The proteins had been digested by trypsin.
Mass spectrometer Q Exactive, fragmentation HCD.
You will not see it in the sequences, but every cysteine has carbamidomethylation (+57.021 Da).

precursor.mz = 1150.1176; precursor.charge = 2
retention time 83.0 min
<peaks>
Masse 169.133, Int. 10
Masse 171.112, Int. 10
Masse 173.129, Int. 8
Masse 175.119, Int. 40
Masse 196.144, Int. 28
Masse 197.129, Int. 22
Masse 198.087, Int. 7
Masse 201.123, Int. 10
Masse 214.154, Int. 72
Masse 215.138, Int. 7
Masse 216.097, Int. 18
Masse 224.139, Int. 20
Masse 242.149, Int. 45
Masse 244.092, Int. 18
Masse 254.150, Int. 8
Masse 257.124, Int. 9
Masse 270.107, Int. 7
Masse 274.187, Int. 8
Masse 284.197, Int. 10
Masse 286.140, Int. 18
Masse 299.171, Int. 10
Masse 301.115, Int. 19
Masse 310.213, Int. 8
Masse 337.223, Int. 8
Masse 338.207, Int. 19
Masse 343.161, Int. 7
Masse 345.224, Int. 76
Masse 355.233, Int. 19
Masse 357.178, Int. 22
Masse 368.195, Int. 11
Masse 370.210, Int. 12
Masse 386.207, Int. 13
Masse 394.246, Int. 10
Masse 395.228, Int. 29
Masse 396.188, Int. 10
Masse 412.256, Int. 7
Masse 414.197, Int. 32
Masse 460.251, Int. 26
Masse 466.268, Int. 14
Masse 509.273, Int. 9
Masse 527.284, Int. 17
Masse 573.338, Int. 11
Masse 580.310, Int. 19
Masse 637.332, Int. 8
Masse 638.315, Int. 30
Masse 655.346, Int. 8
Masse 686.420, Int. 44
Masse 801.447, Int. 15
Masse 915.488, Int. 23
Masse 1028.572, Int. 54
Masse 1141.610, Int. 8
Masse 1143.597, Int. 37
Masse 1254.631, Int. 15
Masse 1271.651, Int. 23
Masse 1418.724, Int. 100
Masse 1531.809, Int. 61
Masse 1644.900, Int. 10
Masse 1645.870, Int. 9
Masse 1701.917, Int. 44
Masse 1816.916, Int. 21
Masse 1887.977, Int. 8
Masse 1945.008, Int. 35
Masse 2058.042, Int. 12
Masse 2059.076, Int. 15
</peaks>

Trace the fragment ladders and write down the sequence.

Precursor m/z 1150.1176, charge 2+, neutral mass 2298.221 Da.

Beginning at water plus a proton (19.018), read the y ions from the C-terminus:
y1 175.119: +156.101 = R
y2 274.187: +99.068 = V
y3 345.224: +71.037 = A
y4 460.251: +115.027 = D
y5 573.338: +113.087 = L/I
y6 686.420: +113.082 = L/I
y7 801.447: +115.027 = D
y8 915.488: +114.041 = N
y10 1143.597: +228.109 = possibly D + L/I, or E + V, or M + P
y12 1418.724: +275.127 = possibly F + Q, or K + M(+15.99)
y13 1531.809: +113.085 = L/I
y14 1644.900: +113.091 = L/I
y15 1701.917: +57.017 = G
y 1887.977: +186.060 = possibly W, or A + D, or E + G
y 1945.008: +57.031 = G
Difference between MH+ and the last y ion: 354.22 = a gap, not read here

b series, reading in from the N-terminus, initial value a proton (1.007):
b2 242.149: +241.142 = possibly L/I + Q
b3 355.233: +113.084 = L/I
b4 412.256: +57.023 = G
b 655.346: +243.090 = possibly D + Q, or E + N, or G + W
b 1028.572: +373.226 = a gap, not read here
b 1271.651: +243.079 = possibly D + Q, or E + N

b 1028.572 plus y 1418.724 differs from the neutral mass plus two protons by 147.06 = F
b 1028.572 plus y 1143.597 differs from the neutral mass plus two protons by 128.07 = Q
b 1271.651 plus y 1143.597 differs from the neutral mass plus two protons by 115.01 = D
b 1271.651 plus y 915.488 differs from the neutral mass plus two protons by 113.10 = L/I

What the steps support is [gap 241.142]LG[gap 186.060]GLLFQDLNDLLDAVR; they leave the rest open. Leu and Ile weigh the same, so both are written L.

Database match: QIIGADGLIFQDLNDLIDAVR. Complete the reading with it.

- QI: calculated 241.143, observed 241.142
- AD: calculated 186.064, observed 186.060
Peptide mass: 2298.222 Da (calculated).

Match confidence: 99%
Ion assignments: 171.112 internal IG, 175.119 y1, 214.154 a2, 216.097 internal QD-CO, 224.139 b2-H2O, 242.149 b2, 244.092 internal QD, 274.187 y2, 284.197 internal IIG, 286.140 internal DGL, 301.115 internal GADG, 337.223 b3-H2O, 338.207 b3-NH3, 343.161 internal DLN, 345.224 y3, 355.233 b3, 357.178 internal QDL, 394.246 b4-H2O, 395.228 b4-NH3, 412.256 b4, 460.251 y4, 466.268 b5-NH3, 573.338 y5, 580.310 b6-H2O, 637.332 b7-H2O, 638.315 b7-NH3, 655.346 b7, 686.420 y6, 801.447 y7, 915.488 y8, 1028.572 b10, 1141.610 p-NH3 2+, 1143.597 y10, 1254.631 b12-NH3, 1271.651 b12, 1418.724 y12, 1531.809 y13, 1644.900 y14, 1701.917 y15, 1887.977 y17, 1945.008 y18